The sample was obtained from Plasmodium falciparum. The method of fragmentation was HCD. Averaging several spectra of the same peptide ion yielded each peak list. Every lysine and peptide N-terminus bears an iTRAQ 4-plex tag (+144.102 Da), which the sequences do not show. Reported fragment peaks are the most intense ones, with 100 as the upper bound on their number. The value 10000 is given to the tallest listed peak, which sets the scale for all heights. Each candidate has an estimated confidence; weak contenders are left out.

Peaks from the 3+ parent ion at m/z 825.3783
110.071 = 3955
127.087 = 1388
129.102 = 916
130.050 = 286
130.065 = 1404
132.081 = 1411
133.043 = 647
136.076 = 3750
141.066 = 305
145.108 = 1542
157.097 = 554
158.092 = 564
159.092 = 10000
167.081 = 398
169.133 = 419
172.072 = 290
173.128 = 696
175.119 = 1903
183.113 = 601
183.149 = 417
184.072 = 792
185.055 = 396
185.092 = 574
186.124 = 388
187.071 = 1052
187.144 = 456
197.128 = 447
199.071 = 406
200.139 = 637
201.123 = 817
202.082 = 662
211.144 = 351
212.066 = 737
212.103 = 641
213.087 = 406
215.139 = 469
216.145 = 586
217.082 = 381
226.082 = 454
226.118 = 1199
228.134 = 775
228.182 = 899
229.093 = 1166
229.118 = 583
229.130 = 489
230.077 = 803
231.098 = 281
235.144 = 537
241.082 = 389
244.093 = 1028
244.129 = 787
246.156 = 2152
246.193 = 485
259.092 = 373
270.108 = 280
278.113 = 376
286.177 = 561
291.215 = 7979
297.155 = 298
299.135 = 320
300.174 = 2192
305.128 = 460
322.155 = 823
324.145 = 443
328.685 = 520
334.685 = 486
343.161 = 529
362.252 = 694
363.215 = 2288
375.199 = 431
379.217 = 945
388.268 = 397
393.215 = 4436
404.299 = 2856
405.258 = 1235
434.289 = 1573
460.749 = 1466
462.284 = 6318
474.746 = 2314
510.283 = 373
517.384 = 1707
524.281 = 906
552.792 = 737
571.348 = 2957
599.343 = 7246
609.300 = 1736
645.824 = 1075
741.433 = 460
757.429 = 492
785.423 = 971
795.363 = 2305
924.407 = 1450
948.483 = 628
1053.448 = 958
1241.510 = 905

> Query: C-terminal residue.
Arginine, symbol R.

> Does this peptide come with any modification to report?
No, there is none to report.

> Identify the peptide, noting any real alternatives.
1. AFVHWYVGEGMEEGEFSEAR 99%

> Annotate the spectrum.
110.071 = imm H; 129.102 = VG-CO internal; 136.076 = imm Y; 145.108 = intact tag; 157.097 = VG internal; 158.092 = y1-NH3; 159.092 = imm W; 175.119 = y1; 187.071 = GE internal; 199.071 = SE-H2O internal; 216.145 = b1; 217.082 = SE internal; 226.082 = GEG-H2O internal; 229.130 = y2-NH3; 231.098 = EE-CO internal; 241.082 = EE-H2O internal; 244.093 = GEG internal; 246.156 = y2; 259.092 = EE internal; 300.174 = b4^2+; 324.145 = HW internal; 343.161 = VGEG internal; 363.215 = b2; 375.199 = y3; 393.215 = b5^2+; 434.289 = a3; 462.284 = b3; 474.746 = b6^2+; 524.281 = b7^2+; 552.792 = b8^2+; 571.348 = a4; 599.343 = b4; 609.300 = y5; 645.824 = b10^2+; 757.429 = a5; 785.423 = b5; 795.363 = y7; 924.407 = y8; 948.483 = b6; 1053.448 = y9; 1241.510 = y11

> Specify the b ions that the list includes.
b1, b2, b3, b4, b5, b6, b7, b8 and b10.

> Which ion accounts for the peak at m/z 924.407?
The signal at m/z 924.407 is annotated y8: the last 8 residues (EGEFSEAR), charge 1+.

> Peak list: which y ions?
y1, y2, y3, y5, y7, y8, y9 and y11.